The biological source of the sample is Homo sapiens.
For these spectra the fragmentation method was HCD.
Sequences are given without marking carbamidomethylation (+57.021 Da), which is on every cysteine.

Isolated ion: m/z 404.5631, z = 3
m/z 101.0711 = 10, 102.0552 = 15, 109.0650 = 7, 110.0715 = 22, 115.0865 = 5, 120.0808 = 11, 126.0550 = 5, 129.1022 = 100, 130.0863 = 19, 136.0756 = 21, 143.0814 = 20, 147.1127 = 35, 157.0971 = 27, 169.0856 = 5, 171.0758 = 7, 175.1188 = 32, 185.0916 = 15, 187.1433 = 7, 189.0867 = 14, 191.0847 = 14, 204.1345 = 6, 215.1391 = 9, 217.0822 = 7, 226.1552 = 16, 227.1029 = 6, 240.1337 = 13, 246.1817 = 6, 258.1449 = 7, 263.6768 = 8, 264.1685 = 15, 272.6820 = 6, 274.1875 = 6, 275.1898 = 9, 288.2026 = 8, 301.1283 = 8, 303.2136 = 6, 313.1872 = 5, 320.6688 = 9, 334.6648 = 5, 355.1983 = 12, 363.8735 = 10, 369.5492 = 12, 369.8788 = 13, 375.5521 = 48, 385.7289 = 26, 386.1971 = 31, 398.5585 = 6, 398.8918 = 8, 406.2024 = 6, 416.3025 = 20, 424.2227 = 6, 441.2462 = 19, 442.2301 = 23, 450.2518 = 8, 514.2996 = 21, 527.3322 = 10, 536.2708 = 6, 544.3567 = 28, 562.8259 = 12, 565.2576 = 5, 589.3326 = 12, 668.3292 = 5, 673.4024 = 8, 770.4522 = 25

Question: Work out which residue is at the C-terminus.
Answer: Lysine, i.e. K.

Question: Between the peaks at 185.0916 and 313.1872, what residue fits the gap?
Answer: Here the gap is 128.0956, a match for lysine (K) with its residue mass of 128.0950.

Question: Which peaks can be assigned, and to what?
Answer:
147.1127 → y1 +K
303.2136 → y2 +R
416.3025 → y3 +L
544.3567 → y4 +Q
272.6820 → y4++
673.4024 → y5 +E
770.4522 → y6 +P
385.7289 → y6++
450.2518 → y7++ +E
514.2996 → y8++ +K
562.8259 → y9++ +P
375.5521 → y9+++
185.0916 → b2 +SP
313.1872 → b3 +K
157.0971 → b3++
442.2301 → b4 +E
668.3292 → b6 +PE
334.6648 → b6++
129.1022 → y1-H2O
130.0863 → y1-NH3
527.3322 → y4-NH3
264.1685 → y4-NH3++
441.2462 → y7-H2O++
424.2227 → b4-H2O
398.5585 → prec-H2O+++
398.8918 → prec-NH3+++
355.1983 → internal PKE
101.0711 → immonium Q
102.0552 → immonium E

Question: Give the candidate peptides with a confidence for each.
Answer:
1. SPKEPEQLRK, probability 99%